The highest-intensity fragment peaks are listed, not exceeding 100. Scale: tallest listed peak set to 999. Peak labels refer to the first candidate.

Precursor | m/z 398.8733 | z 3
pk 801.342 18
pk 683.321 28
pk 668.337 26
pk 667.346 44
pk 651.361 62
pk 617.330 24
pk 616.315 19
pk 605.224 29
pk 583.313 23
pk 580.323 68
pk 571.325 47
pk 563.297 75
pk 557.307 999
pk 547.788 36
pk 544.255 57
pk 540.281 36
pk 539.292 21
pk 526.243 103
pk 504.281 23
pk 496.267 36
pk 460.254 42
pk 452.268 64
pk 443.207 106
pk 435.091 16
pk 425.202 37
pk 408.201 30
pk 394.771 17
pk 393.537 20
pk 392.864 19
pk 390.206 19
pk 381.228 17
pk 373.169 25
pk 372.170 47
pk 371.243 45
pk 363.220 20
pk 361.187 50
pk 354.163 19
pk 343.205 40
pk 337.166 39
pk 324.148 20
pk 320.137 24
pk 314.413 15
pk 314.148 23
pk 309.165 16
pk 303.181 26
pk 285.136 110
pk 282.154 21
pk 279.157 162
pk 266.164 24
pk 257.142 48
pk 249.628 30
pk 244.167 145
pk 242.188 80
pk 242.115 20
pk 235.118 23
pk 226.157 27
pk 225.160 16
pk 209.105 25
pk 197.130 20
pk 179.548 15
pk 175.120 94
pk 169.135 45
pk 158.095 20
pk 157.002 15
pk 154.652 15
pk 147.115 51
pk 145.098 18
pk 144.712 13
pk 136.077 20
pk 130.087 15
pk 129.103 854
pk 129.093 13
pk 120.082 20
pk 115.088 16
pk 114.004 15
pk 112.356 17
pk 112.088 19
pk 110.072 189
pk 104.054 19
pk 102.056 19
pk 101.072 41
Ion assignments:
m/z 147.115: y1 +K
m/z 244.167: y2 +P
m/z 381.228: y3 +H
m/z 452.268: y4 +A
m/z 580.323: y5 +Q
m/z 651.361: y6 +A
m/z 285.136: b2 +HF
m/z 372.170: b3 +S
m/z 443.207: b4 +A
m/z 544.255: b5 +T
m/z 129.103: y1-H2O
m/z 130.087: y1-NH3
m/z 226.157: y2-H2O
m/z 563.297: y5-NH3
m/z 282.154: y5-NH3²⁺
m/z 354.163: b3-H2O
m/z 425.202: b4-H2O
m/z 526.243: b5-H2O
m/z 257.142: a2
m/z 337.166: internal-QAH
m/z 408.201: internal-AQAH
m/z 101.072: imm(Q)
m/z 110.072: imm(H)
m/z 120.082: imm(F)
Hits:
1) HFSATAQAHPK 0.99
Mods: none | Precursor error: +3.3 ppm | Share of listed intensity explained: 46% | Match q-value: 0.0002 | Protein match: Bacterioferritin (Cytochrome b1) (DEACI_0842, A0A8S0X3L3) | Position in protein: 158-168 | Organism: Acididesulfobacillus acetoxydans | Residues whose order the peaks leave open: H1-F2

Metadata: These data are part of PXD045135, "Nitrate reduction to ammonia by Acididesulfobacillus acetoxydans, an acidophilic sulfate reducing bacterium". The sample originates from Acididesulfobacillus acetoxydans. Recorded for this sample: strain: DSM 29876; material: cells; medium: anoxic basal medium with glycerol and yeast extract; time: mid-exponential phase; treatment: nitrate as electron acceptor (20 mM nitrate). Cleavage enzyme: trypsin. Run on Orbitrap Exploris 480, fragmented with HCD.